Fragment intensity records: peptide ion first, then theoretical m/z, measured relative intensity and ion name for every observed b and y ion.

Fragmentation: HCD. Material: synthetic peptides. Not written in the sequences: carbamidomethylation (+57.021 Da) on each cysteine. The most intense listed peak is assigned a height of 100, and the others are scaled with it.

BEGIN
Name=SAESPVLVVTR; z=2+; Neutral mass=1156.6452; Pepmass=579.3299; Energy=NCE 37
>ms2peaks
159.076 / 57 b2+
175.119 / 17 y1+
276.167 / 8 y2+
288.119 / 21 b3+
375.151 / 5 b4+
375.235 / 22 y3+
392.258 / 11 y7++
435.774 / 1 y8++
472.204 / 1 b5+
474.303 / 31 y4+
571.272 / 1 b6+
587.388 / 53 y5+
684.356 / 1 b7+
686.456 / 20 y6+
783.509 / 100 y7+
870.541 / 42 y8+
999.583 / 20 y9+
1070.620 / 1 y10+
END

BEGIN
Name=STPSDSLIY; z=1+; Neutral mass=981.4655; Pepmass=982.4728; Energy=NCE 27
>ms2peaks
182.081 / 1 y1+
189.087 / 2 b2+
286.140 / 2 b3+
295.165 / 11 y2+
373.172 / 3 b4+
408.249 / 1 y3+
488.199 / 15 b5+
495.281 / 2 y4+
575.231 / 20 b6+
688.315 / 69 b7+
697.340 / 1 y6+
794.393 / 100 y7+
801.399 / 36 b8+
895.441 / 1 y8+
END

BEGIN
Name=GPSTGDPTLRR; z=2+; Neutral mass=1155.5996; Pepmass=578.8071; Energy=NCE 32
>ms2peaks
155.081 / 12 b2+
175.119 / 28 y1+
242.114 / 8 b3+
321.706 / 100 y5++
331.220 / 1 y2+
343.161 / 3 b4+
379.219 / 1 y6++
400.183 / 1 b5+
407.730 / 3 y7++
458.254 / 4 y8++
501.770 / 4 y9++
515.210 / 30 b6+
550.296 / 5 y10++
642.405 / 72 y5+
814.453 / 3 y7+
915.501 / 3 y8+
982.495 / 8 b10+
1002.533 / 4 y9+
END

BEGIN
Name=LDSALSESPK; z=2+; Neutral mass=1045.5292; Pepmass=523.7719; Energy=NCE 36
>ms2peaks
147.113 / 15 y1+
229.118 / 76 b2+
244.166 / 100 y2+
316.150 / 17 b3+
331.198 / 66 y3+
387.187 / 9 b4+
460.240 / 18 y4+
547.272 / 84 y5+
660.356 / 68 y6+
731.393 / 27 y7+
818.425 / 97 y8+
933.452 / 66 y9+
END

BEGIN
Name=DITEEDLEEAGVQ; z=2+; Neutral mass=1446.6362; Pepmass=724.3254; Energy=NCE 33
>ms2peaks
147.076 / 100 y1+
229.118 / 9 b2+
246.145 / 11 y2+
303.166 / 2 y3+
330.166 / 3 b3+
374.203 / 3 y4+
459.209 / 2 b4+
588.251 / 4 b5+
703.278 / 4 b6+
816.362 / 3 b7+
945.405 / 1 b8+
END

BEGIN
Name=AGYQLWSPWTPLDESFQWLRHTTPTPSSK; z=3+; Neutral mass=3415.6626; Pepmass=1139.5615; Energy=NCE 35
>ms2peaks
147.113 / 10 y1+
234.145 / 15 y2+
292.129 / 100 b3+
321.177 / 8 y3+
418.230 / 85 y4+
420.188 / 43 b4+
533.272 / 35 b5+
616.330 / 43 y6+
717.378 / 20 y7+
719.351 / 13 b6+
806.383 / 21 b7+
955.484 / 11 y9+
1111.585 / 15 y10+
1114.061 / 19 y19++
1164.585 / 11 y20++
1224.670 / 13 y11+
1306.151 / 12 y22++
1350.653 / 38 b22++
1500.227 / 10 b25++
END